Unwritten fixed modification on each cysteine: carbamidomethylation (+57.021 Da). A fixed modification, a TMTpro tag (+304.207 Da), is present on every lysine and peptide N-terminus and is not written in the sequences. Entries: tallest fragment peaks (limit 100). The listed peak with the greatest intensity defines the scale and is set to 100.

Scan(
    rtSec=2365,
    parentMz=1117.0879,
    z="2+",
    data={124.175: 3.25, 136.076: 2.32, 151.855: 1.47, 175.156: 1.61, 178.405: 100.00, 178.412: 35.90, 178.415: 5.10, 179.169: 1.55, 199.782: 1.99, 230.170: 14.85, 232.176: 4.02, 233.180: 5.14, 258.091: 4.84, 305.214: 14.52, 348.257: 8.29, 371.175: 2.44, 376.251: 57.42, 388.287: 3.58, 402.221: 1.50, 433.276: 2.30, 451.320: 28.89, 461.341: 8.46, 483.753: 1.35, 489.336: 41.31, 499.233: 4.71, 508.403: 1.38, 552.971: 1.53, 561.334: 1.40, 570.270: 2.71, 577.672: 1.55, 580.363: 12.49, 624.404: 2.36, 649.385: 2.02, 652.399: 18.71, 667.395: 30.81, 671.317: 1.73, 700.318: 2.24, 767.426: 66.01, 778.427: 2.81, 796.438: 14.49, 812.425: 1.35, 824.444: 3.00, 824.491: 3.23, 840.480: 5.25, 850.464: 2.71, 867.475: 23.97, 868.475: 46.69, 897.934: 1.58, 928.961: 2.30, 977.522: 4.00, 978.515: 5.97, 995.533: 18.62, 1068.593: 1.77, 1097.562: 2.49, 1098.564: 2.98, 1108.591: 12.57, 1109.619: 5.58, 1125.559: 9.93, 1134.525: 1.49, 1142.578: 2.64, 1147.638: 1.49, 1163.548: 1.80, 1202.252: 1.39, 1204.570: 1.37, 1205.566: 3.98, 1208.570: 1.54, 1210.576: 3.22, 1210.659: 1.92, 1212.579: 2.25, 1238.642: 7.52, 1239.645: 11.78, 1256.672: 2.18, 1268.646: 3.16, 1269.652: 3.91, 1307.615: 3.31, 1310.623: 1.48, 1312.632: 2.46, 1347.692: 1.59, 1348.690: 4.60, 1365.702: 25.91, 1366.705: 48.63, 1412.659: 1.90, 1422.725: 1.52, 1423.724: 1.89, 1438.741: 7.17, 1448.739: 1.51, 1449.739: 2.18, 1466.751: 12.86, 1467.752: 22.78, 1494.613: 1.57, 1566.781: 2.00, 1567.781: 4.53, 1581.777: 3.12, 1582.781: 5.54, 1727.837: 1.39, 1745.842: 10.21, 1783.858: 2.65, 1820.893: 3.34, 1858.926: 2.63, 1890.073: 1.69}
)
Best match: AIYDTPCIQAESEK
Confidence in the match: firm, 99%
Lower-ranked matches: nothing close
Calculated monoisotopic mass: 2232.1593 Da; Explained intensity: 66%; Cleavages seen: 13 of 13; Protein match: 26S proteasome non-ATPase regulatory subunit 12 (PSMD12, O00232); Position in protein: 249-262; Species: Homo sapiens; Precursor neutral mass: 2232.161 Da
Interpreted peaks: 136.08 [immonium Y]; 258.09 [int PC]; 305.21 [whole tag]; 348.26 [a1]; 371.18 [int PCI]; 376.25 [b1]; 451.32 [y1]; 461.34 [a2]; 489.34 [b2]; 499.23 [int PCIQ]; 570.27 [int PCIQA]; 580.36 [y2]; 624.40 [a3]; 649.39 [y3-H2O]; 652.40 [b3]; 667.40 [y3]; 767.43 [b4]; 778.43 [y4-H2O]; 796.44 [y4]; 840.48 [a5]; 850.46 [b5-H2O]; 867.48 [y5]; 868.48 [b5]; 977.52 [y6-H2O]; 978.52 [y6-NH3]; 995.53 [y6]; 1097.56 [a7]; 1098.56 [a7 iso1]; 1125.56 [b7]; 1238.64 [b8]; 1268.65 [y8]; 1269.65 [y8 iso1]; 1347.69 [y9-H2O]; 1348.69 [b9-H2O]; 1365.70 [y9]; 1366.71 [b9]; 1448.74 [y10-H2O]; 1449.74 [y10-H2O iso1]; 1466.75 [y10]; 1467.75 [y10 iso1]; 1566.78 [b11]; 1581.78 [y11]; 1582.78 [y11 iso1]

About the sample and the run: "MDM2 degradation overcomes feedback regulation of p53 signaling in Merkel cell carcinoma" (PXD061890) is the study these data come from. The sample was prepared from Homo sapiens. Digest: trypsin. Instrument: Orbitrap Fusion Lumos (fragmentation by HCD).